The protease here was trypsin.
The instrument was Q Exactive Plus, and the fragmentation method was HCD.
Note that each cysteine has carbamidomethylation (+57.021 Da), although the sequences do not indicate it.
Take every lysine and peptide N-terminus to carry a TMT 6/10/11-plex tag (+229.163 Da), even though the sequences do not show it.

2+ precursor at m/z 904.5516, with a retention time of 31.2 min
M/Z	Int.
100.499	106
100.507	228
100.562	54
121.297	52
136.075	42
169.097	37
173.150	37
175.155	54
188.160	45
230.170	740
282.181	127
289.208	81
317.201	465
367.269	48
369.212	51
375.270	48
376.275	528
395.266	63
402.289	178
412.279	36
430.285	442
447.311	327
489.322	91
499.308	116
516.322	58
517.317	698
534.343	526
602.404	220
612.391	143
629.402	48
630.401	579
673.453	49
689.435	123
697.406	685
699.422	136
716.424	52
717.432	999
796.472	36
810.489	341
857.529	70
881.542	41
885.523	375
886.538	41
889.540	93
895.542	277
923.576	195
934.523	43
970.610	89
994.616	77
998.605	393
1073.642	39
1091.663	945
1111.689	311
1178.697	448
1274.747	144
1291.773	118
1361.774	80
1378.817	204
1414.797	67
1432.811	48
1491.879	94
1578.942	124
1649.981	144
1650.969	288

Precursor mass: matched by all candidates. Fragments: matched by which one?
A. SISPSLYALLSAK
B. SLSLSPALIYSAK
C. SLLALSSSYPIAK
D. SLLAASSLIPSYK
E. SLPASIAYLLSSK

SLSLSPALIYSAK, option B.

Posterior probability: 99%
Fragment annotation: imm(Y) at 136.075, int(PA) at 169.097, intact tag at 230.170, int(PAL) at 282.181, a1 at 289.208, b1 at 317.201, int(LSPA) at 369.212, y1 at 376.275, int(PALI) at 395.266, a2 at 402.289, b2-H2O at 412.279, b2 at 430.285, y2 at 447.311, a3 at 489.322, b3-H2O at 499.308, b3 at 517.317, y3 at 534.343, a4 at 602.404, b4-H2O at 612.391, b4 at 630.401, a5 at 689.435, y4 at 697.406, b5-H2O at 699.422, b5 at 717.432, b6-H2O at 796.472, y5 at 810.489, a7 at 857.529, b7 at 885.523, p-H2O²⁺ at 895.542, y6 at 923.576, a8 at 970.610, y7 at 994.616, b8 at 998.605, y8 at 1091.663, b9 at 1111.689, y9 at 1178.697, b10 at 1274.747, y10 at 1291.773, b11 at 1361.774, y11 at 1378.817, b12-H2O at 1414.797, b12 at 1432.811